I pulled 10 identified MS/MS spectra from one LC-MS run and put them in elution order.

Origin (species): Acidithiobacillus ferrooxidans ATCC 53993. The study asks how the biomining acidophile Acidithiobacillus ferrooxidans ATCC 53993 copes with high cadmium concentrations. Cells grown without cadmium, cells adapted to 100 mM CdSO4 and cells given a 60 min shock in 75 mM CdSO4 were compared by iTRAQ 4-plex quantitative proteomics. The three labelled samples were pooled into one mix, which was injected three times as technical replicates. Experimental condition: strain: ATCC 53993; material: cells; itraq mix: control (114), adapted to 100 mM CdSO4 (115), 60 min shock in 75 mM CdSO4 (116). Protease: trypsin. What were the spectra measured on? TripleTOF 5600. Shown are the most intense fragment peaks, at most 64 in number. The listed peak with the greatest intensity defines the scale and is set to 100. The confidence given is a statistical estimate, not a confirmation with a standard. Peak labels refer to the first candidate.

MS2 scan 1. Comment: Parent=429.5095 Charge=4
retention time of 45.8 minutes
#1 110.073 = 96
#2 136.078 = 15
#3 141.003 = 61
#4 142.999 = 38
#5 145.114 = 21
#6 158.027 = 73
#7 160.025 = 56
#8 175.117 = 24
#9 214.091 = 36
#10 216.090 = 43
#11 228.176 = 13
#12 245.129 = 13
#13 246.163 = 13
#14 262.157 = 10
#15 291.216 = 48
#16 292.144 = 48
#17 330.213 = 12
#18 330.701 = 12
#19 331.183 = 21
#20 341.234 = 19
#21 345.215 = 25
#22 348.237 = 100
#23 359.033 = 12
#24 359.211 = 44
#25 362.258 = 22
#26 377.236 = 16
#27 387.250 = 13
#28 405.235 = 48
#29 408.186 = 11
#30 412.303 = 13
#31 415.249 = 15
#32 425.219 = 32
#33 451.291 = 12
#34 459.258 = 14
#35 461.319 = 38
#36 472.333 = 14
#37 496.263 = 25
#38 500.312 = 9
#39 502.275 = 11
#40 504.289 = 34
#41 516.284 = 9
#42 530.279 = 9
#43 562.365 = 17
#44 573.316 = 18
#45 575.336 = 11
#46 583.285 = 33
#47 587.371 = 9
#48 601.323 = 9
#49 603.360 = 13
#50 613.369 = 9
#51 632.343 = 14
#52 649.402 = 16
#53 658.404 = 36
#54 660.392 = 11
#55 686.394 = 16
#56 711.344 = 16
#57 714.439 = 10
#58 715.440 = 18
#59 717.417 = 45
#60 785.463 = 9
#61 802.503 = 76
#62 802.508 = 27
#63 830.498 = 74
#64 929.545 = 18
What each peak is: 110.07: immonium H, 291.22: y1, 330.70: b4++, 348.24: y2, 359.21: b5++, 387.25: internal K(+144.10)GG, 425.22: internal VHST, 461.32: y3, 502.28: internal DK(+144.10)GG, 562.37: y4, 649.40: y5, 660.39: b4, 717.42: b5, 802.50: a6, 830.50: b6
Peptide candidates:
  (+144.10)-ADK(+144.10)GGIVHSTIGK(+144.10)	99%

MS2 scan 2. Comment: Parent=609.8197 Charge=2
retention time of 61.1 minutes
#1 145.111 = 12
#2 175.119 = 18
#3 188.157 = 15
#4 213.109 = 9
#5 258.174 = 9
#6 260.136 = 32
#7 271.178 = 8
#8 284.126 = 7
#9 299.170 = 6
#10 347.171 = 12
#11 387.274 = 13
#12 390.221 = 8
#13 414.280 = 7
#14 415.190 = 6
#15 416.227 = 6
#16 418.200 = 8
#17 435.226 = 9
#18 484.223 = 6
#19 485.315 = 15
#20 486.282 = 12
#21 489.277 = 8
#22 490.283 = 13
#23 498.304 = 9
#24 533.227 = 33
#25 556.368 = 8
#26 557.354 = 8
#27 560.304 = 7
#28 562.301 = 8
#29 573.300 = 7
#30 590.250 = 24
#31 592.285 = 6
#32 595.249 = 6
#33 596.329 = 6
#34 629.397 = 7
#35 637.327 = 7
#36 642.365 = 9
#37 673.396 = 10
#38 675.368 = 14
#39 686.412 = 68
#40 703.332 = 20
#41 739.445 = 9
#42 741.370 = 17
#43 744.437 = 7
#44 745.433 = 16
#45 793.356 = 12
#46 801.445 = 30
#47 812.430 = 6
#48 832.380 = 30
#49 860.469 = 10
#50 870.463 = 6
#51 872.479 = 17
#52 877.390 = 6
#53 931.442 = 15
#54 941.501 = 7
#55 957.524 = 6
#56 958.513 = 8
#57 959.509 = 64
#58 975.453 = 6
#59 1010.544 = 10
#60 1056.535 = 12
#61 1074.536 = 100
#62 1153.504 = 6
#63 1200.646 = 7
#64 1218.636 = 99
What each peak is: 175.12: y1, 260.14: b1, 271.18: y2-NH3, 347.17: b2, 387.27: y3, 418.20: b3, 498.30: y4-H2O, 533.23: b4, 590.25: b5, 629.40: y5, 686.41: y6, 703.33: b6, 801.45: y7, 832.38: b7, 872.48: y8, 931.44: b8, 941.50: y9-H2O, 959.51: y9, 1218.64: p
Peptide candidates:
  (+144.10)-DSADGLEVIR	99%
Likely co-fragmented peptide: (+144.10)-ISHNSGQPDALAGLSGR, 3+, precursor 608.65. Ions: 489.28: y5, 596.33: b4, 673.40: y7, 744.44: y8

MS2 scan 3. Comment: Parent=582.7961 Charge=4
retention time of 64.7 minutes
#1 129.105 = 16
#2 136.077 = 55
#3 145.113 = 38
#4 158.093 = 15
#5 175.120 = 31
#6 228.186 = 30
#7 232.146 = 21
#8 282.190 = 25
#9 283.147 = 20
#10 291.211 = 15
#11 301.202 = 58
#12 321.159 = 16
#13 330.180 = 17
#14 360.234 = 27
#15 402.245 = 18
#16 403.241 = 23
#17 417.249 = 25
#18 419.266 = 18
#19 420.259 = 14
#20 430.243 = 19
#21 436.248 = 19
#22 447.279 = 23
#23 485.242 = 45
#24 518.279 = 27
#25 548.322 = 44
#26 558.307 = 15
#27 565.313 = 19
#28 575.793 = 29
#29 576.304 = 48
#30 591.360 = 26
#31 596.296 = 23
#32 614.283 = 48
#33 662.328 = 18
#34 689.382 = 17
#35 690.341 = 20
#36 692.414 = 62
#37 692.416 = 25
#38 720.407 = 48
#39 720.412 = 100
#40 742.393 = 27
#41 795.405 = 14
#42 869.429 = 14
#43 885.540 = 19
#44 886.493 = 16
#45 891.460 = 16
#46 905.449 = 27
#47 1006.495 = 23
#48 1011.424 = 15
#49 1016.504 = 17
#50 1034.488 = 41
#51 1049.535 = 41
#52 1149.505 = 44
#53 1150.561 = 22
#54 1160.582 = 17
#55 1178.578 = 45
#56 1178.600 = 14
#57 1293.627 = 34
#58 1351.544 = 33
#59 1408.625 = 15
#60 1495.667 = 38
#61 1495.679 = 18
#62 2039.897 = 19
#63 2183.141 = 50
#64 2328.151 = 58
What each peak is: 136.08: immonium Y, 158.09: y1-NH3, 175.12: y1, 232.15: b1, 321.16: y2-NH3, 417.25: b5++, 485.24: y3, 518.28: b7++, 575.79: b8++, 591.36: b3, 614.28: y4, 692.41: a4, 720.41: b4, 886.49: y5, 1049.54: y6, 1150.56: b8, 1160.58: y7-H2O, 1178.60: y7, 1293.63: y8, 1408.63: y9, 1495.68: y10, 2328.15: p
Peptide candidates:
  (+144.10)-SK(+144.10)SEISDDEYK(+144.10)EFYR	99%

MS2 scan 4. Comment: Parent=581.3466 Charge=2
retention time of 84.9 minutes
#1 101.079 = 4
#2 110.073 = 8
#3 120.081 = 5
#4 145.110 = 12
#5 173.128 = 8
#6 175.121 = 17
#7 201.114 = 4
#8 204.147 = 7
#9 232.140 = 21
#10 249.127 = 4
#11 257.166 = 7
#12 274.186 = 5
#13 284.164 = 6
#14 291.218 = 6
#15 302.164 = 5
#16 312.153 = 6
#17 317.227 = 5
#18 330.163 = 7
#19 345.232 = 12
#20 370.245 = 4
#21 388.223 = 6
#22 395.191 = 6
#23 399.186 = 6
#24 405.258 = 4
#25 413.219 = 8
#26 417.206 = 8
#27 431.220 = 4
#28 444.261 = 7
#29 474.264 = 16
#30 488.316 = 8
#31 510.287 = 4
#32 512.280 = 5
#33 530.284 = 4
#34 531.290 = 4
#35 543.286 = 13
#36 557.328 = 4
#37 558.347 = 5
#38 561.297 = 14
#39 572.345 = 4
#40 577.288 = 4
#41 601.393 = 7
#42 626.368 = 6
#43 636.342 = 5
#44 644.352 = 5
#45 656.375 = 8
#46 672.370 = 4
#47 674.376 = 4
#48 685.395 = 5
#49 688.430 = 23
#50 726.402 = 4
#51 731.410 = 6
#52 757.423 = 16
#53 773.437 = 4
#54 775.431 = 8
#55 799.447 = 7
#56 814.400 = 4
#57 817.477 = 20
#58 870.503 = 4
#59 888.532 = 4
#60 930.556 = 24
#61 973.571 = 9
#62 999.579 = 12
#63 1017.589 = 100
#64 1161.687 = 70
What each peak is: 145.11: cleaved tag, 175.12: y1, 204.15: a1, 232.14: b1, 257.17: y2-NH3, 274.19: y2, 312.15: internal IES-H2O, 317.23: a2, 330.16: internal IES, 370.25: y3-NH3, 474.26: b3, 488.32: y4, 543.29: b4-H2O, 561.30: b4, 572.35: p-H2O++, 601.39: y5, 656.38: b5-H2O, 674.38: b5, 688.43: y6, 757.42: b6-H2O, 775.43: b6, 799.45: y7-H2O, 817.48: y7, 870.50: b7-H2O, 930.56: y8, 1161.69: p
Peptide candidates:
  (+144.10)-SIESITLVR	99%

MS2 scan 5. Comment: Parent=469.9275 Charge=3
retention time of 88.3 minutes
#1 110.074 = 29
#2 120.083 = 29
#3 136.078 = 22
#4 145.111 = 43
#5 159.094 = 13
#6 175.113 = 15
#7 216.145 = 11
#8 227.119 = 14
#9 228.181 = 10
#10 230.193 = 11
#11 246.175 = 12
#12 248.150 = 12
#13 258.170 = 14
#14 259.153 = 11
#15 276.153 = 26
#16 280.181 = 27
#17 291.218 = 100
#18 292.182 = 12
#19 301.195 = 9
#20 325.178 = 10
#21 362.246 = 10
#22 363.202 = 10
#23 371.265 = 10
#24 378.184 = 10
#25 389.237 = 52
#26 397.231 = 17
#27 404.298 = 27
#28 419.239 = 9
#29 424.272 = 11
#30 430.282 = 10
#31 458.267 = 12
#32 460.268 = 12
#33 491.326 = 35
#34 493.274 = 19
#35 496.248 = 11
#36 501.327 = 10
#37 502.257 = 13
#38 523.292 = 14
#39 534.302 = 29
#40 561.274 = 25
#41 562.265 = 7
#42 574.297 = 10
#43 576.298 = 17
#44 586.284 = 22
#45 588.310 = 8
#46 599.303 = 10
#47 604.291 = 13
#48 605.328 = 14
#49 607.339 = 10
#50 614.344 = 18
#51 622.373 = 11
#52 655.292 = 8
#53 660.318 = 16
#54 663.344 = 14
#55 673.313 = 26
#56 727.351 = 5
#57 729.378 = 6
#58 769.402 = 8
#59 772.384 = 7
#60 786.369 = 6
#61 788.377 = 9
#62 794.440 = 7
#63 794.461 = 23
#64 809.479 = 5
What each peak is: 145.11: cleaved tag, 248.15: a1, 276.15: b1, 291.22: y1, 389.24: b2, 404.30: y2, 491.33: y3, 614.34: b4, 622.37: y4, 769.40: b6-NH3, 794.46: y6
Peptide candidates:
  (+144.10)-MIPQATMSLK(+144.10)	99%

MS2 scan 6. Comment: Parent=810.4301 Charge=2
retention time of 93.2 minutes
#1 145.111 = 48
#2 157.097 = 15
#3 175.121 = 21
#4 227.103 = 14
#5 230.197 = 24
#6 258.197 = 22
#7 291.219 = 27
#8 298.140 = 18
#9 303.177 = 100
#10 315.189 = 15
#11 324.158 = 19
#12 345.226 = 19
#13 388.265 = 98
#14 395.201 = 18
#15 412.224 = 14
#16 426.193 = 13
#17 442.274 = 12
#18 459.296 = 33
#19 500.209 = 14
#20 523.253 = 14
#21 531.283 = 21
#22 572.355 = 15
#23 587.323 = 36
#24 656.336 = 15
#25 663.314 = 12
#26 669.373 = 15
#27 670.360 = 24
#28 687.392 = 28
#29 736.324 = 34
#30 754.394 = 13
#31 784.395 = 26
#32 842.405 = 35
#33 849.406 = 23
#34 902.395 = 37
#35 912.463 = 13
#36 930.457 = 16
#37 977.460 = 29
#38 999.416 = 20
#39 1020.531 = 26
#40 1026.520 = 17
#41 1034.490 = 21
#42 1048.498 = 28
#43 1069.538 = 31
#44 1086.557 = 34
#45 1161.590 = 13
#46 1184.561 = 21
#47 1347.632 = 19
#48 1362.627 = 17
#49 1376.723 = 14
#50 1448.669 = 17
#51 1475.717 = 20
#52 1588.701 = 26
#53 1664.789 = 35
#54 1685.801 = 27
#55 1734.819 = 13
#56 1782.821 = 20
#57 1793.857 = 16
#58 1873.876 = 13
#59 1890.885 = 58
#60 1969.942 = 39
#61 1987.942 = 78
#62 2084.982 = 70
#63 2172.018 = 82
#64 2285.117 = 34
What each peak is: 145.11: cleaved tag, 291.22: y1, 388.27: y2, 442.27: y3-NH3, 459.30: y3, 587.32: b5, 736.32: b6, 849.41: b7, 977.46: b8, 1048.50: b9, 1161.59: b10, 1376.72: y12
Peptide candidates:
  (+144.10)-VASGQC(+45.99)IQALAPK(+144.10)	99%
Likely co-fragmented peptide: (+144.10)-ISPPPEAQTYDNIGDRLDGAR, 3+, precursor 810.40. Ions: 303.18: y3, 345.23: b2, 531.28: y5, 687.39: y6, 1086.56: y10, 1664.79: y15, 1890.89: y17, 1987.94: y18, 2084.98: y19, 2172.02: y20

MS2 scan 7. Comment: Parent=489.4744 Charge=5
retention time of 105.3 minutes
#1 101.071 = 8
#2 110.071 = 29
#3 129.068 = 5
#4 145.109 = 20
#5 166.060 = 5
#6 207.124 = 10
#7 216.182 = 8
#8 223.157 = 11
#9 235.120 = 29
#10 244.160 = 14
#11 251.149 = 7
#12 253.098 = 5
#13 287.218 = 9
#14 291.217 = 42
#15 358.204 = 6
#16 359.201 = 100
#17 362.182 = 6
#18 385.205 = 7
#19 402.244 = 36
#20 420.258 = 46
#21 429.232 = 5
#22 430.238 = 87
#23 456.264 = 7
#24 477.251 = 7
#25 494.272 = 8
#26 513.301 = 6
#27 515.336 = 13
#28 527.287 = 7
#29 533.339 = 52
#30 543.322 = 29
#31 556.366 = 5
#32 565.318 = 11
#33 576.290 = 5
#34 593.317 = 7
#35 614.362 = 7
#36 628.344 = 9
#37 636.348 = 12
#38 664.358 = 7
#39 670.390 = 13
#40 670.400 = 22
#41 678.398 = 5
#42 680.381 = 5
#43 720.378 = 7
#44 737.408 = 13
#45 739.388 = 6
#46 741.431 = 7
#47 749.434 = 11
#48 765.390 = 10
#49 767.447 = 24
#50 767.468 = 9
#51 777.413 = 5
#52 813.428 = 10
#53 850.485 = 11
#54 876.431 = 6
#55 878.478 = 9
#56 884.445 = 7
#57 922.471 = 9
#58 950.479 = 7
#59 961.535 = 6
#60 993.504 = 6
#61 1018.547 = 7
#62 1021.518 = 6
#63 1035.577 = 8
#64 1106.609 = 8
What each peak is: 101.07: immonium Q, 110.07: immonium H, 145.11: cleaved tag, 207.12: internal PH-CO, 216.18: a1, 223.16: internal HL-CO, 235.12: internal PH, 251.15: internal HL, 291.22: y1, 359.20: b2, 402.24: a3, 420.26: y2, 430.24: b3, 515.34: y3-H2O, 533.34: y3, 543.32: b4, 614.36: b5, 636.35: y9-NH3++, 670.40: y4, 749.43: y5-H2O, 767.45: y5, 878.48: b16-H2O++
Peptide candidates:
  (+144.10)-VDAIAGQTAALRDHLPHLEK(+144.10)	90%

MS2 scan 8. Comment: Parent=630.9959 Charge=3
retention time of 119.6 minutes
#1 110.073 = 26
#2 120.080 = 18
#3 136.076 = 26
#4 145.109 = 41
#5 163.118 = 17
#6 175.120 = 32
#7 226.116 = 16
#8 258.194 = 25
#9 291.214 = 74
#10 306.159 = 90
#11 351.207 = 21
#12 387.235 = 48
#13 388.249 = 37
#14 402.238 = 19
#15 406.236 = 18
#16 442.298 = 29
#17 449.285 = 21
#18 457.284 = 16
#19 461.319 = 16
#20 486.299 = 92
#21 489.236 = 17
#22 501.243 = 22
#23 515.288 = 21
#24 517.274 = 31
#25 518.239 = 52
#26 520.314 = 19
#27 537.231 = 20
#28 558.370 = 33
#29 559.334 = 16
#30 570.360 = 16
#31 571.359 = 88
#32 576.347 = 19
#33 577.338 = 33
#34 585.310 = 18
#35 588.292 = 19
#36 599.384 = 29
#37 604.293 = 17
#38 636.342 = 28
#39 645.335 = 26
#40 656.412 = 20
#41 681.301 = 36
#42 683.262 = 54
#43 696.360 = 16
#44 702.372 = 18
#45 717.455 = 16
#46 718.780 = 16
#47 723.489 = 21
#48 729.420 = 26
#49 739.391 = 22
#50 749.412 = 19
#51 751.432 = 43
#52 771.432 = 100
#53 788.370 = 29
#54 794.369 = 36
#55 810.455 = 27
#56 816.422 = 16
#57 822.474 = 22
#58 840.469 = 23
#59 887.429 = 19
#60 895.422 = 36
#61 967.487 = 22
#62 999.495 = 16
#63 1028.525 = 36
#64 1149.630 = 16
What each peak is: 136.08: immonium Y, 145.11: cleaved tag, 175.12: y1, 258.19: b1, 306.16: y2, 387.24: b2, 486.30: b3, 489.24: internal LYPD, 518.24: y4, 599.38: b4, 656.41: b5, 681.30: y5, 771.43: b6, 895.42: y7
Peptide candidates:
  (+144.10)-LEVIGDPQTLYPDMR	99%

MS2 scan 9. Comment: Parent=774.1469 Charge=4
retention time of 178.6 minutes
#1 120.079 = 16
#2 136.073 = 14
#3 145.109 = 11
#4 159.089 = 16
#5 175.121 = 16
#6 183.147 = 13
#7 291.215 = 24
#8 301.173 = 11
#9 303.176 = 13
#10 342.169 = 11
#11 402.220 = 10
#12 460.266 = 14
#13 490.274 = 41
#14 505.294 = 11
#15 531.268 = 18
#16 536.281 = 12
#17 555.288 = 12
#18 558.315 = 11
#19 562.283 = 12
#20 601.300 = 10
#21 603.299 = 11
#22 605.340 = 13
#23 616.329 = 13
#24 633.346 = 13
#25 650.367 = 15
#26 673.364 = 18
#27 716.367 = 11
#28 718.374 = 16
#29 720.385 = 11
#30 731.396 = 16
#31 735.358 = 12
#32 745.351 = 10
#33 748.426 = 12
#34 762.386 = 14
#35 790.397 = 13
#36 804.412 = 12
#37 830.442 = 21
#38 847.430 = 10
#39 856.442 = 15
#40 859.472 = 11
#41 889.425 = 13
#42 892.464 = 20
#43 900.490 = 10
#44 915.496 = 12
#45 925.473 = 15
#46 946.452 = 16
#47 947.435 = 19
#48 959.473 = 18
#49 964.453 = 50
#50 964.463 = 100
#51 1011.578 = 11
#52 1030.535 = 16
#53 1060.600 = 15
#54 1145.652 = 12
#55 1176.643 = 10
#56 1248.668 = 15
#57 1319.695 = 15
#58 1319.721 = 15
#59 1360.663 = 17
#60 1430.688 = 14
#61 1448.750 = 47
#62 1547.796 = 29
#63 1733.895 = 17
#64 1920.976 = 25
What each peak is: 120.08: immonium F, 145.11: cleaved tag, 159.09: immonium W, 175.12: y1, 402.22: y3-NH3, 490.27: y4, 505.29: b3, 531.27: b8++, 616.33: b4-NH3, 716.37: y11-NH3++, 847.43: y7, 946.45: b7-H2O, 947.44: b7-NH3, 964.46: b7, 1248.67: y9, 1319.72: y10, 1360.66: b11, 1448.75: y11, 1547.80: y12, 1733.90: y13
Peptide candidates:
  (+144.10)-RGFQESDPIADWVEAEK(+144.10)EIDAMLR	90%

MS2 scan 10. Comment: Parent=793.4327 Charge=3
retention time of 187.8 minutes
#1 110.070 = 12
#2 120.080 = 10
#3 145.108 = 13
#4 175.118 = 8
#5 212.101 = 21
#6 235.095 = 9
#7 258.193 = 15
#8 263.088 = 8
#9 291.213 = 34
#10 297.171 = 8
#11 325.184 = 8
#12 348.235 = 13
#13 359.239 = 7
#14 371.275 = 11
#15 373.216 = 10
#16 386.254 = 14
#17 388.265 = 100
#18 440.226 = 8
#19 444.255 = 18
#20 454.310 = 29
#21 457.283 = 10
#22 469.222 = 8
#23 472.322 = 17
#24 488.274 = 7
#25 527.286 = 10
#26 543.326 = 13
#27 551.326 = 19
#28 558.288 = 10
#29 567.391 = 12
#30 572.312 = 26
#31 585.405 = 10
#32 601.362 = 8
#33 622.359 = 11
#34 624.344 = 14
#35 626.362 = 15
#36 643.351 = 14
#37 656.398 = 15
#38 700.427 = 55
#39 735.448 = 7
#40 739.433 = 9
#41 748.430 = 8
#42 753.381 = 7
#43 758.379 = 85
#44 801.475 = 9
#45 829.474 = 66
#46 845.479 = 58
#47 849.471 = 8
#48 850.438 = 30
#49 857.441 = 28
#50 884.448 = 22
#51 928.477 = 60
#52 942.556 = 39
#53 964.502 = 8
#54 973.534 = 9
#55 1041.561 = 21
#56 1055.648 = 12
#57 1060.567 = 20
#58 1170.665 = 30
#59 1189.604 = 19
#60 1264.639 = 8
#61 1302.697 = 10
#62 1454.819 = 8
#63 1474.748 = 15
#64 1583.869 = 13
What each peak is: 145.11: cleaved tag, 258.19: b1, 291.21: y1, 325.18: internal PNI, 371.28: b2, 388.27: y2, 454.31: b3-H2O, 472.32: b3, 551.33: y3, 567.39: b4-H2O, 585.41: b4, 622.36: y4, 700.43: b5, 735.45: y5, 801.48: a6, 829.47: b6, 884.45: y6, 942.56: b7, 1055.65: b8, 1170.67: b9
Peptide candidates:
  (+144.10)-LLTIDELIDPNIC(+45.99)LAYPK(+144.10)	99%